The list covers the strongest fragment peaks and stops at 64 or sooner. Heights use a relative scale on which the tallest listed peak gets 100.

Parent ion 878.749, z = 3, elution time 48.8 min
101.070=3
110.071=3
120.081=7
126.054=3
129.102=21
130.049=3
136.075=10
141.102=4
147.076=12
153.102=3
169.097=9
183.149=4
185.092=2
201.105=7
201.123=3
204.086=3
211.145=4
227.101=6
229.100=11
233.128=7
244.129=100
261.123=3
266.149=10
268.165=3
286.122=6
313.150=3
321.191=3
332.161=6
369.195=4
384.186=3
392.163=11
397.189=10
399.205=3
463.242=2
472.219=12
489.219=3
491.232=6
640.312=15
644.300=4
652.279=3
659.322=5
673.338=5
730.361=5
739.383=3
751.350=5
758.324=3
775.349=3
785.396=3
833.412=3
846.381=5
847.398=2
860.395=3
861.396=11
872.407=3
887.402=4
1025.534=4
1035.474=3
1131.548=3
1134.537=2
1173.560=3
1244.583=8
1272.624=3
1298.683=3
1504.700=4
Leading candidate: GMPLPYAMPSQAPYPMYVPAPMPQ [99%]
PTMs: none
Share of listed intensity explained: 77%
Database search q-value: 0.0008
Order taken from the database: G1-P3, P5-Y6, P9-Q11, P13-Y14, P15-Y17, P19-A20, P21-M22
Peak annotations:
101.070  immonium Q
130.049  y1-NH3
136.075  immonium Y
141.102  int AP-CO
147.076  y1
169.097  int AP
183.149  int PL-CO
185.092  int PS
201.105  int MP-CO
211.145  int PL
227.101  y2-NH3
229.100  int MP
233.128  int PY-CO
244.129  y2
261.123  int PY
266.149  int PAP
268.165  int VPA
286.122  b3
313.150  int PSQ
332.161  int PYA
384.186  int PSQA
392.163  int YPM
397.189  int PAPM
399.205  b4
472.219  y4
489.219  int PYPM
491.232  int PMYV
640.312  y6
644.300  int PSQAPY
652.279  int PYPMY
659.322  b6
673.338  int PLPYAM
730.361  b7
739.383  y7
751.350  int PYPMYV
861.396  b8
1173.560  b11
1244.583  b12
1504.700  b14

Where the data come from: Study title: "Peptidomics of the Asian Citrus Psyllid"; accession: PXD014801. Biological source: Diaphorina citri. The samples were not digested with a protease. For these measurements the instrument was Orbitrap Fusion Lumos.